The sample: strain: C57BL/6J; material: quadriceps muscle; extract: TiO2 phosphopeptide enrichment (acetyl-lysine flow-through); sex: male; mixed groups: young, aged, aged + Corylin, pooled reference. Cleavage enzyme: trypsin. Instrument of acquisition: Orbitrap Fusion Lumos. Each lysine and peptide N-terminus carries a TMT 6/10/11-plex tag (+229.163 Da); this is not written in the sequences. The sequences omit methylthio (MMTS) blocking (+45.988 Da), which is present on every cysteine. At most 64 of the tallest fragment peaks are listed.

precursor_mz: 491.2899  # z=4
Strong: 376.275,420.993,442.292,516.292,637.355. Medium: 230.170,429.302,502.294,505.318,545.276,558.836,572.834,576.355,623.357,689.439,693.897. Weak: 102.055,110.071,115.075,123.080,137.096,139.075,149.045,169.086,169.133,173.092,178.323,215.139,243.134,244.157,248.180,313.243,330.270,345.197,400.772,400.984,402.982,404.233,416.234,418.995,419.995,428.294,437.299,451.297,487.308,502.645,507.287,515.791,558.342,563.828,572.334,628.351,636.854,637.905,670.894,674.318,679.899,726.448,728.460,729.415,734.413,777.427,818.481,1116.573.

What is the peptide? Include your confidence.
DAQ(+0.98)EKLELAEK
Certainty: 99%

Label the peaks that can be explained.
637.355 b7++
516.292 b5++
376.275 y1
572.834 b6++
505.318 y2
576.355 y3
230.170 cleaved tag
545.276 b3
689.439 y4
693.897 b8++
487.308 y2-H2O
416.234 b2
102.055 immonium E
507.287 b5-H2O++
244.157 y2-H2O++
674.318 b4
243.134 int(LE)
345.197 b1
563.828 b6-H2O++
558.342 y3-H2O
818.481 y5
628.351 b7-H2O++
215.139 int(LE-CO)
729.415 b9++